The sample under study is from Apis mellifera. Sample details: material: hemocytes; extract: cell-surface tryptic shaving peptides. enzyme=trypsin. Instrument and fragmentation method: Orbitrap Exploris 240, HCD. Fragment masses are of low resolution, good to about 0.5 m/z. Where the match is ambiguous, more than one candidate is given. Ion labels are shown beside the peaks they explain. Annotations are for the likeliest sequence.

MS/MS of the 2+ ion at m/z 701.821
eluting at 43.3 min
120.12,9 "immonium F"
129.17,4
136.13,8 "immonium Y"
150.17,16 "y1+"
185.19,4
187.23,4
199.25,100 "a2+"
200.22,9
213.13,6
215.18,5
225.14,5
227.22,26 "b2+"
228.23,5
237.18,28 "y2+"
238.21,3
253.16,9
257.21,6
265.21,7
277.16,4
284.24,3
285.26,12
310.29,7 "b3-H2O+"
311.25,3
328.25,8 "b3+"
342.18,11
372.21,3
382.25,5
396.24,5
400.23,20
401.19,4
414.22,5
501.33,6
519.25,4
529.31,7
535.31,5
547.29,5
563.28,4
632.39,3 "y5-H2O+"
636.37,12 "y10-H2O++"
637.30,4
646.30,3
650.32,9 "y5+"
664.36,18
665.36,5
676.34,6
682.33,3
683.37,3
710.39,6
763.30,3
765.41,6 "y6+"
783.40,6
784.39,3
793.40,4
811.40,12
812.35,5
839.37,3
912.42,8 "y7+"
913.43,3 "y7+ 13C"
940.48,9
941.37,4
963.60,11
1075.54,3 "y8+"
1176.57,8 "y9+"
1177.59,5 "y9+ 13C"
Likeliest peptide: LITYFDHFESM (confidence 99%)
PTMs: none; Formula: C66H91N13O19S; Protein: Hexamerin 70b (Hex70b, Q6J4Q1); Neutral mass: 1401.627 Da; Order taken from the database: H7-E9